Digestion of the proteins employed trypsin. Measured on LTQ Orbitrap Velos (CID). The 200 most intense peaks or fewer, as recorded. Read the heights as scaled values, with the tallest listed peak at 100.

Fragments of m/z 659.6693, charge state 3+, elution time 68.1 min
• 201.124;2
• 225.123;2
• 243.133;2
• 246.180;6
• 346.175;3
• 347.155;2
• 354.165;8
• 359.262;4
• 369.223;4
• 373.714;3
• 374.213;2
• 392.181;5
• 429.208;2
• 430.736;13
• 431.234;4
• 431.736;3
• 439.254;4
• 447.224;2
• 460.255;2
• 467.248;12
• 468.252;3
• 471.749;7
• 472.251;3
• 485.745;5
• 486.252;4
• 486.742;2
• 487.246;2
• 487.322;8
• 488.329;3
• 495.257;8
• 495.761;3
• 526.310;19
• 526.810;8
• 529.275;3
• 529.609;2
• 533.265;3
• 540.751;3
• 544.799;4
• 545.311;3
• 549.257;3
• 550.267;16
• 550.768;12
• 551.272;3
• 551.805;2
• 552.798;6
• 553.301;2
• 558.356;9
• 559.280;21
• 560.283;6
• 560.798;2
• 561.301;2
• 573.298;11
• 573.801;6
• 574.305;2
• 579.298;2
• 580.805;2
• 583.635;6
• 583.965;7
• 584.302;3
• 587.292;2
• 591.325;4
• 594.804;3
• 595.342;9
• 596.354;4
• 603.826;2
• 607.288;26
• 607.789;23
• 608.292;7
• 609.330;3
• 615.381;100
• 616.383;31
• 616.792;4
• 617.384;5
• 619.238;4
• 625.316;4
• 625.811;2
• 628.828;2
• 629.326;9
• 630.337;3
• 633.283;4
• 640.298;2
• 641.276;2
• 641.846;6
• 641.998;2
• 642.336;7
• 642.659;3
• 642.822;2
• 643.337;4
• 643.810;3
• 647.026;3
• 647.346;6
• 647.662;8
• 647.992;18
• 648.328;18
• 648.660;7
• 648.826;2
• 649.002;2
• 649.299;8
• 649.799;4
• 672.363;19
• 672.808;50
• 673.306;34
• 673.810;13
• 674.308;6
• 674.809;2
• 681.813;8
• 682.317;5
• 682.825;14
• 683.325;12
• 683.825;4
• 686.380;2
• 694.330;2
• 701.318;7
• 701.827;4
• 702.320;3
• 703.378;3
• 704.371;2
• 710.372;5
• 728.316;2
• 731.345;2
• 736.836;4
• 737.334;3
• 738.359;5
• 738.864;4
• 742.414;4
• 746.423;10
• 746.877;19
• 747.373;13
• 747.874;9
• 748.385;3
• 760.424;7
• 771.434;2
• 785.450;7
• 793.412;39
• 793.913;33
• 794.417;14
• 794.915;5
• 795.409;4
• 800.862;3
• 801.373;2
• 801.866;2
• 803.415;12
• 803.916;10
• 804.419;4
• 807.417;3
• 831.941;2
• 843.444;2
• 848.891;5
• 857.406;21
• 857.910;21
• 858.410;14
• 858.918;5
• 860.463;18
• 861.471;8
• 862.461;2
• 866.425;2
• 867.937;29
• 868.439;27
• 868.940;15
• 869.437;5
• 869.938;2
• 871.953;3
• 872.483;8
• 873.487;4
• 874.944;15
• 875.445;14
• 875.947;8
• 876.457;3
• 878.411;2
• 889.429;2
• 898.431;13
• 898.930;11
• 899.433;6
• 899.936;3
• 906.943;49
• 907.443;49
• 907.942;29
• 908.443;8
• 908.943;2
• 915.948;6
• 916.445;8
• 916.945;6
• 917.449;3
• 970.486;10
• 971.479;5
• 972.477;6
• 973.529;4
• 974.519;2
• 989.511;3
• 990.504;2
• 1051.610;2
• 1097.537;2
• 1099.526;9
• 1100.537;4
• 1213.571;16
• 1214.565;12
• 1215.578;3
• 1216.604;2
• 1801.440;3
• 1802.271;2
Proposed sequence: EIELKDPYENMGAQLVK
ID confidence: very high
Could also be: -
Theoretical neutral mass: 1975.9925 Da; Precursor mass error: -3.2 ppm; Bond coverage: 14 of 16; Measured neutral mass: 1975.986 Da
Peak annotations: 225.12 -> b2-H2O, 243.13 -> b2, 246.18 -> y2, 354.17 -> b3-H2O, 359.26 -> y3, 373.71 -> y7 2+, 374.21 -> y7 2+ M+1, 430.74 -> y8 2+, 431.23 -> y8 2+ M+1, 431.74 -> y8 2+ M+2, 467.25 -> b4-H2O, 468.25 -> b4-H2O M+1, 485.75 -> b8-H2O 2+, 486.25 -> internal ELKD, 486.74 -> y9-NH3 2+, 487.25 -> y9-NH3 2+ M+1, 487.32 -> y4, 488.33 -> y4 M+1, 495.26 -> y9 2+, 495.76 -> y9 2+ M+1, 550.27 -> b9-H2O 2+, 550.77 -> b9-H2O 2+ M+1, 551.27 -> b9-H2O 2+ M+2, 558.36 -> y5, 595.34 -> b5-H2O, 607.29 -> b10-H2O 2+, 607.79 -> b10-H2O 2+ M+1, 608.29 -> b10-H2O 2+ M+2, 615.38 -> y6, 616.38 -> y6 M+1, 617.38 -> y6 M+2, 625.32 -> y11 2+, 672.81 -> b11-H2O 2+, 673.31 -> b11-H2O 2+ M+1, 673.81 -> b11-H2O 2+ M+2, 674.31 -> b11-H2O 2+ M+3, 681.81 -> b11 2+, 682.32 -> b11 2+ M+1, 682.83 -> y12 2+, 683.33 -> y12 2+ M+1, 683.83 -> y12 2+ M+2, 701.32 -> b12-H2O 2+, 710.37 -> b6-H2O, 736.84 -> b13-H2O 2+, 737.33 -> b13-H2O 2+ M+1, 738.36 -> y13-NH3 2+, 738.86 -> y13-NH3 2+ M+1, 746.42 -> y7, 746.88 -> y13 2+, 747.37 -> y13 2+ M+1, 747.87 -> y13 2+ M+2, 800.86 -> b14-H2O 2+, 803.42 -> y14 2+, 803.92 -> y14 2+ M+1, 804.42 -> y14 2+ M+2, 807.42 -> b7-H2O, 843.44 -> y8-NH3, 857.41 -> b15-H2O 2+, 857.91 -> b15-H2O 2+ M+1, 858.41 -> b15-H2O 2+ M+2, 858.92 -> b15-H2O 2+ M+3, 860.46 -> y8, 861.47 -> y8 M+1, 867.94 -> y15 2+, 868.44 -> y15 2+ M+1, 868.94 -> y15 2+ M+2, 869.44 -> y15 2+ M+3, 906.94 -> b16-H2O 2+, 907.44 -> b16-H2O 2+ M+1, 907.94 -> b16-H2O 2+ M+2, 908.44 -> b16-H2O 2+ M+3, 915.95 -> b16 2+, 916.45 -> b16 2+ M+1, 916.95 -> b16 2+ M+2, 917.45 -> b16 2+ M+3, 970.49 -> b8-H2O, 972.48 -> y9-NH3, 989.51 -> y9, 1099.53 -> b9-H2O, 1100.54 -> b9-H2O M+1, 1213.57 -> b10-H2O, 1214.57 -> b10-H2O M+1, 1215.58 -> b10-H2O M+2